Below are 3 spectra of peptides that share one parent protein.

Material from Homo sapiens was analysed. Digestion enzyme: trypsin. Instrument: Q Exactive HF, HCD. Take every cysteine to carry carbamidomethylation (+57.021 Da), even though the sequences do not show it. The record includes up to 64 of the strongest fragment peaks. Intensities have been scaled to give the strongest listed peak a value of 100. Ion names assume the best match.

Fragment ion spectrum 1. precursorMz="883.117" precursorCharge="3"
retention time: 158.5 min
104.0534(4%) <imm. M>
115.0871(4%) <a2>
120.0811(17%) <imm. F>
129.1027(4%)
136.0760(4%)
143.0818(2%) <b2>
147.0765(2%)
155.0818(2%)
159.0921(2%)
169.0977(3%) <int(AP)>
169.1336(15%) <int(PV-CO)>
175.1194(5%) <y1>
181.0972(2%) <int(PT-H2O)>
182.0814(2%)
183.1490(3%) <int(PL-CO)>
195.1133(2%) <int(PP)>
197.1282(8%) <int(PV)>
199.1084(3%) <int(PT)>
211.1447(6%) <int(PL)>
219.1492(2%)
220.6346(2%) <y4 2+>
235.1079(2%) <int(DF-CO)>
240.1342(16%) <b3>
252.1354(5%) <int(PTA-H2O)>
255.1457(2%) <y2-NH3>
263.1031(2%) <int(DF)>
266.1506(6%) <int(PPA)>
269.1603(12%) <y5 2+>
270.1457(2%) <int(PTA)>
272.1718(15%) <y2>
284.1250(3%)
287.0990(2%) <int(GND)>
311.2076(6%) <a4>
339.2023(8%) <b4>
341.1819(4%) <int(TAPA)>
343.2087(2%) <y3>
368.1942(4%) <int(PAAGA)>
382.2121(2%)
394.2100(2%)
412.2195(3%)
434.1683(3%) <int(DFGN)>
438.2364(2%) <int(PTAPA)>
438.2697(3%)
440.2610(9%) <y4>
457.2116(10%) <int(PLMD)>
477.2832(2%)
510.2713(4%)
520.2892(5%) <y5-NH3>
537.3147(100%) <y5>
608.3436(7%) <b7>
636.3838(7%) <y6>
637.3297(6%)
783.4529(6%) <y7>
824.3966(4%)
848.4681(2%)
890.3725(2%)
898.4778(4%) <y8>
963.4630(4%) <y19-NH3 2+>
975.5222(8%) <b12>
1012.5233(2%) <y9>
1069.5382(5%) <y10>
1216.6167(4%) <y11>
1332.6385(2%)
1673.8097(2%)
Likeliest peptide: AAPVPTAPAAGAPLMDFGNDFVPPAPR (99%)

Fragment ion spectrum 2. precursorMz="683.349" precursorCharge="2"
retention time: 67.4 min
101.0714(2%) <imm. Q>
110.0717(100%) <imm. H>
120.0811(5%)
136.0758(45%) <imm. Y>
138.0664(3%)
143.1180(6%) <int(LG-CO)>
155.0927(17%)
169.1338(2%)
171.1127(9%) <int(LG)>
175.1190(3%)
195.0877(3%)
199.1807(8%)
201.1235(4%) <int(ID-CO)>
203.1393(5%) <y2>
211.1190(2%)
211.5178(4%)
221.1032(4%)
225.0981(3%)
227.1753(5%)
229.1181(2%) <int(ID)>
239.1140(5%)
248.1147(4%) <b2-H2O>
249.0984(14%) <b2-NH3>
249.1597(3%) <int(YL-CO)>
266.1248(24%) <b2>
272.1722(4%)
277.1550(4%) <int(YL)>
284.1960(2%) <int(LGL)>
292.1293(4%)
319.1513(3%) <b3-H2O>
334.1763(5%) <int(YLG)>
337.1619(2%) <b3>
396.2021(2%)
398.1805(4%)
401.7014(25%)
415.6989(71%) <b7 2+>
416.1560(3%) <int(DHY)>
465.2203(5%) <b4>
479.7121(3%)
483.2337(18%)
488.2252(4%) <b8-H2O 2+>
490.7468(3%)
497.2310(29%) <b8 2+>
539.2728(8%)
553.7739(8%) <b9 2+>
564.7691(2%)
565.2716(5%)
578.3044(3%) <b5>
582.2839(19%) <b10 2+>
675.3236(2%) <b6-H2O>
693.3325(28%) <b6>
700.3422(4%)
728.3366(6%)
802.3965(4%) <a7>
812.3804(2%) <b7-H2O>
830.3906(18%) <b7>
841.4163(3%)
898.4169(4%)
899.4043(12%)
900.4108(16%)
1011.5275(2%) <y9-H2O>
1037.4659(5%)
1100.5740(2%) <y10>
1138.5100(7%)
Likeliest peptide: HQAQIDHYLGLA (99%)

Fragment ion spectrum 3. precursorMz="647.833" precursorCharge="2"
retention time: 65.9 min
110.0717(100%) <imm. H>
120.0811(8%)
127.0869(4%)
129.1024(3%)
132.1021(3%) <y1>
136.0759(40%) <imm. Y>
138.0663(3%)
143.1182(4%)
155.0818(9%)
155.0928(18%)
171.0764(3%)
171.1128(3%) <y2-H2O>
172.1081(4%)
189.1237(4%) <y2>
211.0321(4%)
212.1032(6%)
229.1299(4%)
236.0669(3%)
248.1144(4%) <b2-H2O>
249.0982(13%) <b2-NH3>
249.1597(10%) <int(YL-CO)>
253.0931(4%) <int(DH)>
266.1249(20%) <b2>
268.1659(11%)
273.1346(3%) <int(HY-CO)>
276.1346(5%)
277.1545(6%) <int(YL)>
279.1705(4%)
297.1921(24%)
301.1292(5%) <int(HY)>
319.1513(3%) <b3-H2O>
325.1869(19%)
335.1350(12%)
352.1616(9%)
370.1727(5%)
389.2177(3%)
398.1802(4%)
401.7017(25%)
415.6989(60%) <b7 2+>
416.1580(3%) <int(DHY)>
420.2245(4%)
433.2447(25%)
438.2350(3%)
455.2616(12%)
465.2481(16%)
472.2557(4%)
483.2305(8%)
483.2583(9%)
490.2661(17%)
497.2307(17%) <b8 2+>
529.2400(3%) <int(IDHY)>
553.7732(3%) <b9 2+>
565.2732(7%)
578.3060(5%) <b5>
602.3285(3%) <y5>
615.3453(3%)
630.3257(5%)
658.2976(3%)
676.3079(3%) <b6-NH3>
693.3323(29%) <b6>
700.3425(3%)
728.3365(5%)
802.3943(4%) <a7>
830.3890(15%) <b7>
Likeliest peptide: HQAQIDHYLGL (99%)

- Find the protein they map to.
  Reticulon-4 (RTN4, Q9NQC3).

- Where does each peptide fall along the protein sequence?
  AAPVPTAPAAGAPLMDFGNDFVPPAPR (65-91), HQAQIDHYLGL (1158-1168), HQAQIDHYLGLA (1158-1169).

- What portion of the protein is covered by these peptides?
  3% (39 of 1192 residues).